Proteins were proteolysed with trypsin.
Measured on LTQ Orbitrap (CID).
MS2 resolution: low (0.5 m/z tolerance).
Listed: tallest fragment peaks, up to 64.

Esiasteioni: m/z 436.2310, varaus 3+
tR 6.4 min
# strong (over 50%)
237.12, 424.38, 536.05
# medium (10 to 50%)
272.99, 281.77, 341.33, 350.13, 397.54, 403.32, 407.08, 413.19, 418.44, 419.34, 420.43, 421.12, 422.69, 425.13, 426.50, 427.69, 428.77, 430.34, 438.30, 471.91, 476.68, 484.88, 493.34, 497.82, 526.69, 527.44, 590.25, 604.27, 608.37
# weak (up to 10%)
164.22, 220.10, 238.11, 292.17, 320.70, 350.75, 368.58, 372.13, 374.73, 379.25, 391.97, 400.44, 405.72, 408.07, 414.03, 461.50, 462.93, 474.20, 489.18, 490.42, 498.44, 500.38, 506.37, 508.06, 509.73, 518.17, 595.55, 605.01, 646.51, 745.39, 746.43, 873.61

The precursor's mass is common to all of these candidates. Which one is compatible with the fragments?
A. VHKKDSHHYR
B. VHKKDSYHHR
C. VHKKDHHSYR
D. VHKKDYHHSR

Choice C (VHKKDHHSYR). Count the b and y ions that match: 10 for A, 9 for B, 12 for C and 8 for D.

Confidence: confident, 99%
Peak assignments:
* 237.12 = b2
* 281.77 = y4(2+)
* 350.13 = y5(2+)
* 403.32 = y9(3+)
* 430.34 = parent-H2O(3+)
* 471.91 = y7(2+)
* 493.34 = b4
* 536.05 = y8(2+)
* 604.27 = y9(2+)
* 608.37 = b5
* 745.39 = b6